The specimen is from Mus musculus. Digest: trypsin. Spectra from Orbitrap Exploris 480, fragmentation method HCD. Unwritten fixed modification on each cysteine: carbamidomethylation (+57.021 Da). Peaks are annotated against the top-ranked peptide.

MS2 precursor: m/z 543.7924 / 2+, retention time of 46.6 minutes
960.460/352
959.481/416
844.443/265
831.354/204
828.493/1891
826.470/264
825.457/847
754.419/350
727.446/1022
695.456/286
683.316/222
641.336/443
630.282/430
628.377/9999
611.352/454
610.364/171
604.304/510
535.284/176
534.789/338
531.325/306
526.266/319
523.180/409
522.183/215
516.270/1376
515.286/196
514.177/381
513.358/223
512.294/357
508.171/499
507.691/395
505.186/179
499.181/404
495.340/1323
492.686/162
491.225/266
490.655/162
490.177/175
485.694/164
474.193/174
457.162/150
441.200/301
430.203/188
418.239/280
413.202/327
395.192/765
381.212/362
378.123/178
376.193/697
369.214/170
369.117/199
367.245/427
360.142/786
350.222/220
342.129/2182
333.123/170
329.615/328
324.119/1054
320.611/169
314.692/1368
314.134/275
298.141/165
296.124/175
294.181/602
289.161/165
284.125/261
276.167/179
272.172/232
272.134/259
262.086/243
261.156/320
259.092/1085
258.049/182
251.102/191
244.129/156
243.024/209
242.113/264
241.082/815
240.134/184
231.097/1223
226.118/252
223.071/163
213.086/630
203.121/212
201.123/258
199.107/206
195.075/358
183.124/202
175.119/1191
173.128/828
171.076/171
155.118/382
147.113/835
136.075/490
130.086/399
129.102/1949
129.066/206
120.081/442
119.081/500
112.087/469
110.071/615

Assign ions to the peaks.
418.239 is y3 +RKD; 531.325 is y4 +L; 628.377 is y5 +P; 314.692 is y5²⁺; 727.446 is y6 +V; 828.493 is y7 +T; 259.092 is b2 +EE; 360.142 is b3 +T; 244.129 is y2-H2O; 610.364 is y5-H2O; 611.352 is y5-NH3; 241.082 is b2-H2O; 342.129 is b3-H2O; 441.200 is b4-H2O; 231.097 is a2; 534.789 is precursor-H2O²⁺; 535.284 is precursor-NH3²⁺; 173.128 is int. TV-CO; 201.123 is int. TV; 367.245 is int. PLR; 495.340 is int. PLRK; 112.087 is imm. R-NH3

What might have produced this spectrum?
{"EETVPLRKD": 0.99}
Another precursor seems to contribute: TCALEHVTR (2+, m/z 543.77): 175.119 is y1; 262.086 is b2; 276.167 is y2; 333.123 is b3; 512.294 is y4; 641.336 is y5; 754.419 is y6; 825.457 is y7